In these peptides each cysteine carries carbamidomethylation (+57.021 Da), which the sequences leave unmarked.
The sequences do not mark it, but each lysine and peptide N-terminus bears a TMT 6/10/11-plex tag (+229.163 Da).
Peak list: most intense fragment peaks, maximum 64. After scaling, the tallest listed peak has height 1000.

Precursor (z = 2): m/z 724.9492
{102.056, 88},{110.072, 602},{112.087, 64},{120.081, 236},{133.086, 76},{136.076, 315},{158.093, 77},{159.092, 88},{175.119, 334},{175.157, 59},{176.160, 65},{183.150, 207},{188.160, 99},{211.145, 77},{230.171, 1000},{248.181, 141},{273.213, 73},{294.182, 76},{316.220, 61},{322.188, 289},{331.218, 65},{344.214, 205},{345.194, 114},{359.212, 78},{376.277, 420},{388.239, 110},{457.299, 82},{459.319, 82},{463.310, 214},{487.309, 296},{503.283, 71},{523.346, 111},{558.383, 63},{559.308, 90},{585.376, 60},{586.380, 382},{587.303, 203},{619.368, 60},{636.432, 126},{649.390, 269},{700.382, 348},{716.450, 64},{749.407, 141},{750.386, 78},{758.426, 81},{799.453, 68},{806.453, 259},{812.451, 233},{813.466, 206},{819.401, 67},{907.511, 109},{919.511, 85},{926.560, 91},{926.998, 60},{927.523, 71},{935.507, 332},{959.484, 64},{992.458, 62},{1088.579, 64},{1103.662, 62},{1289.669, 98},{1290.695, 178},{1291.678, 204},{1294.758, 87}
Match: NNEIILFK, probability 99%
PTMs: only the fixed ones
Elemental formula: C62[13C]8H115N13[15N]2O17
Monoisotopic mass: 1447.8804 Da
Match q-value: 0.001
From protein: Flavin-containing monooxygenase 3 (FMO3, P31513)
Residues: 347-354
Neutral mass: 1447.884 Da
Order not shown by the fragments: N2-E3
Peak annotations: 102.06: imm(E) | 120.08: imm(F) | 230.17: tag ion | 316.22: a1 | 344.21: b1 | 376.28: y1 | 523.35: y2 | 559.31: a3 | 587.30: b3 | 636.43: y3 | 700.38: b4 | 813.47: b5 | 926.56: b6

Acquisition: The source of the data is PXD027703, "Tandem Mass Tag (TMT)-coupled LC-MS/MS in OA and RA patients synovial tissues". The analysed material came from Homo sapiens. Recorded for this sample: run type: fraction series; material: synovial tissue; mixed groups: rheumatoid arthritis pools and osteoarthritis pools; extract: high pH reversed-phase peptide fraction. Enzymatic digestion was performed using trypsin. Instrument = Q Exactive; fragmentation = HCD.